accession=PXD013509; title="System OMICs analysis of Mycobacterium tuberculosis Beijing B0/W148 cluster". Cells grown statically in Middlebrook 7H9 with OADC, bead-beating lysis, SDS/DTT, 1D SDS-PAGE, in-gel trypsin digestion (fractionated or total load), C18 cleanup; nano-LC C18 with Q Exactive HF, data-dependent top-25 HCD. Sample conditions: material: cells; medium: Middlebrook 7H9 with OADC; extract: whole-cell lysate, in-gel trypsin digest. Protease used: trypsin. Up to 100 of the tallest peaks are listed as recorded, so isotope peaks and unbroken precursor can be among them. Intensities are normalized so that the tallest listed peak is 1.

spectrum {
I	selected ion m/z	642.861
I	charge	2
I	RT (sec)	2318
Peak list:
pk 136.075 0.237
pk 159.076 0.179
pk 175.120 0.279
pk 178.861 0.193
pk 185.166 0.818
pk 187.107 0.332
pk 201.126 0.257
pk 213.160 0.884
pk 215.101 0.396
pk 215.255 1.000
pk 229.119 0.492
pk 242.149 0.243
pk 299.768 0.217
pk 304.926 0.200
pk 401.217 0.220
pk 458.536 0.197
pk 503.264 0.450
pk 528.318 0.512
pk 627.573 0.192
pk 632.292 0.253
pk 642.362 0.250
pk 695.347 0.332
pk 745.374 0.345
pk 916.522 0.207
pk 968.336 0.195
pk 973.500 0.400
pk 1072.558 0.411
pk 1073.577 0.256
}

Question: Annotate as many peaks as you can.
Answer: {"175.120": "y1", "503.264": "y5", "632.292": "y6", "745.374": "y7", "973.500": "y9", "1072.558": "y10", "213.160": "b2", "185.166": "a2"}

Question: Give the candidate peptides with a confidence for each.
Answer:
* VIVEVLEPSSGR (confident)

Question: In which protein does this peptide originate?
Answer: site-specific DNA-methyltransferase (adenine-specific) (hsdM, A0A654ZZN3), residues 212 to 223.

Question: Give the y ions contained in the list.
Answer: y1, y5, y6, y7, y9 and y10.

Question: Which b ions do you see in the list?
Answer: b2.

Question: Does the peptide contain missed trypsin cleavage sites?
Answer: Zero.